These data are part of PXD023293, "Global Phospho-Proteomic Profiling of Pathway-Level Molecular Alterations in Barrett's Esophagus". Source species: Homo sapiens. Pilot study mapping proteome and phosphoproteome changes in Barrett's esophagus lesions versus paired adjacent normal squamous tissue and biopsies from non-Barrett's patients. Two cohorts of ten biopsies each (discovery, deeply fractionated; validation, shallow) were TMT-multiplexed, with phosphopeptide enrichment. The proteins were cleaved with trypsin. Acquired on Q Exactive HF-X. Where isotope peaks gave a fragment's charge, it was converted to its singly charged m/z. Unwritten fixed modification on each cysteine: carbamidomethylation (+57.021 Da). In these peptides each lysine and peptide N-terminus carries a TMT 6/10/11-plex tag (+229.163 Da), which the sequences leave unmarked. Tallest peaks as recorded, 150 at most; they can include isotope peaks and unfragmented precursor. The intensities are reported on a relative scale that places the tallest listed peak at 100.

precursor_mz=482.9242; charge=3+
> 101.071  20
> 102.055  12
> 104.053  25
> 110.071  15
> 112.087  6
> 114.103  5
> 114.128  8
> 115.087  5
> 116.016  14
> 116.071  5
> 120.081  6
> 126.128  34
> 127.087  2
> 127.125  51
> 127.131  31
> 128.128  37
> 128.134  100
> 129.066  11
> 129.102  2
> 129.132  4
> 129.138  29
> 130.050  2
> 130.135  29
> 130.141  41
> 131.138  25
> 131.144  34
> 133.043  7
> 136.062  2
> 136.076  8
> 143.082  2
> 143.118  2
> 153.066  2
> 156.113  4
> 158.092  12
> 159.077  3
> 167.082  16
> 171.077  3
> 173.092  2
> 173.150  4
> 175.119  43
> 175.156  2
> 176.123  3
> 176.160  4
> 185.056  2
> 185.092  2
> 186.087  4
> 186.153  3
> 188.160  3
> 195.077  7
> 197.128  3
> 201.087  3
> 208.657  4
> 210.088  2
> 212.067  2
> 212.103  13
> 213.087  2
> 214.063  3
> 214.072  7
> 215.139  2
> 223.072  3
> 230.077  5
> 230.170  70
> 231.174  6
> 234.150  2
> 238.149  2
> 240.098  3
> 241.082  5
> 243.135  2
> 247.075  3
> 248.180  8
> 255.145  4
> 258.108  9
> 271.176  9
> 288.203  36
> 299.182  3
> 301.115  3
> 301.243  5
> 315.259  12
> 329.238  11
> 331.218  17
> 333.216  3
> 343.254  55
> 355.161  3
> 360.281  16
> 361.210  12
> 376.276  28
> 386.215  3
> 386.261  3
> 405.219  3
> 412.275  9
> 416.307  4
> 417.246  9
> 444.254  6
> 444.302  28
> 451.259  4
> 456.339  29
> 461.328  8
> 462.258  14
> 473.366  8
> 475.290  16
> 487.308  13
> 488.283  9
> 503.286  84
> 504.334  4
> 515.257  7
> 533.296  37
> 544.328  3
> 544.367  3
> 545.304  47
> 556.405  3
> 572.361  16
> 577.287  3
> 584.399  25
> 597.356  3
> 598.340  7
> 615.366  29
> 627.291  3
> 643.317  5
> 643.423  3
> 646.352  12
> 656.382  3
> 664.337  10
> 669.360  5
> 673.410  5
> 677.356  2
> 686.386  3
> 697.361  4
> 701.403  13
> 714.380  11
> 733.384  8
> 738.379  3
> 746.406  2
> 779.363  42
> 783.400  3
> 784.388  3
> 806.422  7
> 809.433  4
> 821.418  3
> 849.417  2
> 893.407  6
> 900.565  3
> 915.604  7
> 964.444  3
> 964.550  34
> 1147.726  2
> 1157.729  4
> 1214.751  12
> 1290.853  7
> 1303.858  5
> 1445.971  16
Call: LCPNSTGAEIR
Match confidence: 99%
Precursor mass error: +0.6 ppm
Share of listed intensity explained: 51%
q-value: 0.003
From protein: 26S proteasome regulatory subunit 7 (PSMC2, P35998)
Protein positions: 376-386
Taxon: Homo sapiens
Precursor neutral mass: 1445.751 Da
Order not shown by the fragments: P3-N4
Marked peaks:
immonium E	102.055
immonium R-NH3	112.087
reporter ion	126.128
reporter ion	127.125
reporter ion	127.131
reporter ion	128.128
reporter ion	128.134
reporter ion	129.132
reporter ion	129.138
reporter ion	130.135
reporter ion	130.141
reporter ion	131.138
reporter ion	131.144
immonium C(cam)	133.043
y1-NH3	158.092
y1	175.119
y1 iso1	176.123
tag ion	230.170
tag ion iso1	231.174
internal GAE-H2O	240.098
internal GAE	258.108
y2-NH3	271.176
y2	288.203
a1	315.259
b1	343.254
y3	417.246
a2	475.290
y4	488.283
b2	503.286
y5	545.304
y6	646.352
a4	686.386
b4-NH3	697.361
b4	714.380
y7	733.384
b5-H2O	783.400
b5-NH3	784.388